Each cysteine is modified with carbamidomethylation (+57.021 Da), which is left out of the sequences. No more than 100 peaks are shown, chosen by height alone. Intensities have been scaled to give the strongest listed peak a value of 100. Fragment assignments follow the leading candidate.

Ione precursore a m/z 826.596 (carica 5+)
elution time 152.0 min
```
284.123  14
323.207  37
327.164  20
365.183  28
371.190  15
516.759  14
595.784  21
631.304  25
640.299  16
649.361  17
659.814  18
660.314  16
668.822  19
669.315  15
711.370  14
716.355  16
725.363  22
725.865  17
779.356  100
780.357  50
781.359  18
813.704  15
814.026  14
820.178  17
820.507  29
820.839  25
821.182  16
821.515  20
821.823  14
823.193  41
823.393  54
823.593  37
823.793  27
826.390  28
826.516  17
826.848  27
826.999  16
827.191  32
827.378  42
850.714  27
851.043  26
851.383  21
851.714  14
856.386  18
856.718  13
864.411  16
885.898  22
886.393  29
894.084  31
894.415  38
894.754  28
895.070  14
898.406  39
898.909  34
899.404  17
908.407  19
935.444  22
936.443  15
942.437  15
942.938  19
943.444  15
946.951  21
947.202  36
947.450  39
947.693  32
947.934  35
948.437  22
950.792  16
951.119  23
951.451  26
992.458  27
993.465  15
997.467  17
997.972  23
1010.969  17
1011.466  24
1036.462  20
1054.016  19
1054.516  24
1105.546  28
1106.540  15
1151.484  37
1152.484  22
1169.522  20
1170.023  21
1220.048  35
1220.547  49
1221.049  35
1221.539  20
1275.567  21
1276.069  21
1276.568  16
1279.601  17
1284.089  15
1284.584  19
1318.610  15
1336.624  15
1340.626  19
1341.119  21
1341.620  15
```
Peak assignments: 365.183 y3, 779.356 y7, 908.407 y8, 1036.462 y9, 1151.484 y10, 885.898 y15^2, 942.437 y16^2, 1010.969 y17^2, 1169.522 y20^2, 1220.048 y21^2, 813.704 y21^3, 1284.089 y22^2, 856.386 y22^3, 1340.626 y23^2, 894.084 y23^3, 1279.601 b12, 640.299 b12^2, 1336.624 b13, 668.822 b13^2, 725.363 b14^2, 950.792 b26^3, 1275.567 y22-NH3^2, 327.164 b3-H2O, 649.361 b6-H2O, 595.784 b11-H2O^2, 631.304 b12-H2O^2, 1318.610 b13-H2O, 659.814 b13-H2O^2, 716.355 b14-H2O^2, 823.193 parent-NH3^5, 284.123 internal-PAD, 323.207 internal-KPP, 371.190 internal-EAGI, 660.314 b13-H2O^2 isotope, 725.865 b14^2 isotope, 780.357 y7 isotope, 781.359 y7 2nd isotope, 823.393 parent-NH3^5 isotope, 823.593 parent-NH3^5 2nd isotope, 823.793 parent-NH3^5 3rd isotope, 856.718 y22^3 isotope, 886.393 y15^2 isotope, 894.415 y23^3 isotope, 894.754 y23^3 2nd isotope, 942.938 y16^2 isotope, 943.444 y16^2 2nd isotope, 951.119 b26^3 isotope, 951.451 b26^3 2nd isotope, 1011.466 y17^2 isotope, 1152.484 y10 isotope, 1170.023 y20^2 isotope, 1220.547 y21^2 isotope, 1221.049 y21^2 2nd isotope, 1276.069 y22-NH3^2 isotope, 1276.568 y22-NH3^2 2nd isotope, 1284.584 y22^2 isotope, 1341.119 y23^2 isotope, 1341.620 y23^2 2nd isotope
Best match: ESKPPKPADEEAGIIQTSTEHIFSEQKDQEPTTDMSK [0.99]
Mods: none
Calculated mass: 4127.9481 Da
Explained intensity: 60%
Backbone bonds with an ion: 15 of 36
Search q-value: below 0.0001
Order not shown by the fragments: E1-A12, S18-E20, F23-Q26, P31-D34, M35-K37

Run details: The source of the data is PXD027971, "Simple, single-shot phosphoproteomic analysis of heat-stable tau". Species listed for the study: Macaca mulatta and Rattus norvegicus. Sample details: material: dorsolateral prefrontal cortex; time: 25.3 years of age; age group: aged; extract: heat-stable fraction, total lysate (unenriched). The peptides result from digestion with trypsin. Acquisition instrument: Q Exactive.